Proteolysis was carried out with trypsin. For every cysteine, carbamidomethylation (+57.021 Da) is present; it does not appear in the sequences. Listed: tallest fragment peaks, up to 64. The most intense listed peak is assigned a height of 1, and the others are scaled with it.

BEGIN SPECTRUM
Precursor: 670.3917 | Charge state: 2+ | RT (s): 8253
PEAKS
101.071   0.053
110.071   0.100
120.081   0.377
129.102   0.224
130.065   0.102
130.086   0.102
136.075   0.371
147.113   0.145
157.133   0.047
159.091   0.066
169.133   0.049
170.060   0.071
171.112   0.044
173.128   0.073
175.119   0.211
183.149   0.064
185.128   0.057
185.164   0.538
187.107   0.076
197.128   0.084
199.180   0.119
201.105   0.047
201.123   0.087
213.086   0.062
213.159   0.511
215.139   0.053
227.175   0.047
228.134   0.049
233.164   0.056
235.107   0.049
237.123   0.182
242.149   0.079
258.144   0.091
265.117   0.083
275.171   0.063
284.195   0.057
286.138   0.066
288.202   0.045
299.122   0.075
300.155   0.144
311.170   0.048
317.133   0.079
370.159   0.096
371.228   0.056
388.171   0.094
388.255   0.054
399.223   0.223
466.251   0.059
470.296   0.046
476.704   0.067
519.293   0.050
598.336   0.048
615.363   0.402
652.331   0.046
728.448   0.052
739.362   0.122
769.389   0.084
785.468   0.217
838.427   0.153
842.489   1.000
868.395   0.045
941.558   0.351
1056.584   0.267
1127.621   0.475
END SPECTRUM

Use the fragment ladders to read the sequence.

The uncharged mass of the precursor at m/z 670.3917 (2+) is 1338.769 Da.

Series: y; read from: C-terminus; start: water plus a proton (19.018):
y1 175.119: +156.101 = R
y2 288.202: +113.083 = L/I
y 615.363: +327.161 = a stretch that the mass alone does not identify
y 728.448: +113.085 = L/I
y 785.468: +57.020 = G
y 842.489: +57.021 = G
y 941.558: +99.069 = V
y 1056.584: +115.026 = D
y 1127.621: +71.037 = A
The gap from the last y ion to the whole peptide (MH+) is 212.16, which corresponds to maybe L/I + V; order not shown

b series, reading in from the N-terminus, initial value a proton (1.007):
b2 213.159: +212.152 = maybe L/I + V; order not shown
b3 284.195: +71.036 = A
b4 399.223: +115.028 = D

That gives <212.152>ADVGGL<327.161>LR; these steps do not settle the rest. I and L are not distinguished.

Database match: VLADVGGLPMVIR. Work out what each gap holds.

VL weighs 212.152, for the gap of 212.152.
PMV weighs 327.162, for the gap of 327.161.
The whole peptide comes to 1338.769 Da, against 1338.769 measured.

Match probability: 0.99
Identified fragments:
mz,ion
175.119,y1
288.202,y2
615.363,y5
728.448,y6
785.468,y7
842.489,y8
941.558,y9
1056.584,y10
1127.621,y11
213.159,b2
284.195,b3
399.223,b4
598.336,y5-NH3
185.164,a2
371.228,a4
157.133,internal-LA-CO
171.112,internal-GL
185.128,internal-LA
228.134,internal-GGL
286.138,internal-ADV
300.155,internal-LAD